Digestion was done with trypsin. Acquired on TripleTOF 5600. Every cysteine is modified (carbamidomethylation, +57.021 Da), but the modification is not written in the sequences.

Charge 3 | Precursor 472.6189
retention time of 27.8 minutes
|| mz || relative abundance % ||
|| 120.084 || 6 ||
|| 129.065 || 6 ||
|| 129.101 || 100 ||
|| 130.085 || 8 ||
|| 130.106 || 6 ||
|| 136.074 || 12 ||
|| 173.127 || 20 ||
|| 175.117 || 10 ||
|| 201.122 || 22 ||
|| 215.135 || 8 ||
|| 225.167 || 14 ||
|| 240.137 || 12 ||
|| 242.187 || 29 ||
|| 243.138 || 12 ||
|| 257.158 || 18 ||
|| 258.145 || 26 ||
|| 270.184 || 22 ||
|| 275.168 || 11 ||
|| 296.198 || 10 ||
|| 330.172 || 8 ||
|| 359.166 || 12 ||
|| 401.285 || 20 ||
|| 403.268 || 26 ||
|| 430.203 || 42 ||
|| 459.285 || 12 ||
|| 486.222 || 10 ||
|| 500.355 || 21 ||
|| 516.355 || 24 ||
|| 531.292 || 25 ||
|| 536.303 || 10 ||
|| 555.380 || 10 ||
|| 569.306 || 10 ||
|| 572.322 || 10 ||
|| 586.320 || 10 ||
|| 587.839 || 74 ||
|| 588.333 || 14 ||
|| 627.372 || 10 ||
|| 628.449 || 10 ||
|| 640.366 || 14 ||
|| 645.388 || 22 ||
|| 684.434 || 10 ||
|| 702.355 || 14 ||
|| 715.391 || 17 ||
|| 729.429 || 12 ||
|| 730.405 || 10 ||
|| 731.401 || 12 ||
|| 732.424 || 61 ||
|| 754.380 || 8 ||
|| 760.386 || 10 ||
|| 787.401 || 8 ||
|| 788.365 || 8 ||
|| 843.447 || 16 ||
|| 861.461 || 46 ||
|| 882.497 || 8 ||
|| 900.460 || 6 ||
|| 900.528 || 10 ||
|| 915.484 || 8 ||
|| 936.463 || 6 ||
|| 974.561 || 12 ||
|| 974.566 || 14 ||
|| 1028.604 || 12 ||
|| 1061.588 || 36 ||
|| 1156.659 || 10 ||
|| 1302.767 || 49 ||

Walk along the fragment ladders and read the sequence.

The precursor ion at m/z 472.6189 carries charge 3+, so its neutral mass is 1414.835 Da.

The y series is read from the C-terminus and starts from water plus a proton (19.018):
y2 275.168: +256.150 = tentatively K + Q, order unknown
y3 403.268: +128.100 = K
y4 516.355: +113.087 = L/I
y5 645.388: +129.033 = E
y6 732.424: +87.036 = S
y7 861.461: +129.037 = E
y8 974.561: +113.100 = L/I
y9 1061.588: +87.027 = S
y11 1302.767: +241.179 = tentatively K + L/I, order unknown
Step from the final y ion to the whole peptide (MH+): 113.08 = L/I

For the b series, read from the N-terminus and start from a proton (1.007):
b2 242.187: +241.180 = tentatively K + L/I, order unknown
b? 555.380: +313.193 = a gap (residues unknown)
b? 684.434: +129.054 = E

Joining the ladders at b 242.187 and y 1302.767: 128.10 = K
Joining the ladders at b 242.187 and y 1061.588: 113.07 = L/I

These singly charged ions give only part of the sequence: LKLSLESELK[256.150]. Leu and Ile weigh the same, so both are written L.

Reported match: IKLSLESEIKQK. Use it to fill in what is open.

Gap 256.150 -> QK (256.154)
Peptide mass: 1414.840 Da (calculated).

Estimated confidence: 0.99
Peak assignments: {"y(2)": 275.17, "y(3)": 403.27, "y(4)": 516.36, "y(5)": 645.39, "y(6)": 732.42, "y(7)": 861.46, "y(8)": 974.56, "y(9)": 1061.59, "y(9)(2+)": 531.29, "y(10)(2+)": 587.84, "y(11)": 1302.77, "b(2)": 242.19, "b(5)": 555.38, "b(6)": 684.43, "y(1)-NH3": 130.09, "y(2)-NH3": 258.15, "y(5)-H2O": 627.37, "y(6)-NH3": 715.39, "y(7)-H2O": 843.45, "y(10)-H2O": 1156.66, "b(8)-H2O": 882.50, "int(LS-CO)": 173.13, "int(LS)": 201.12}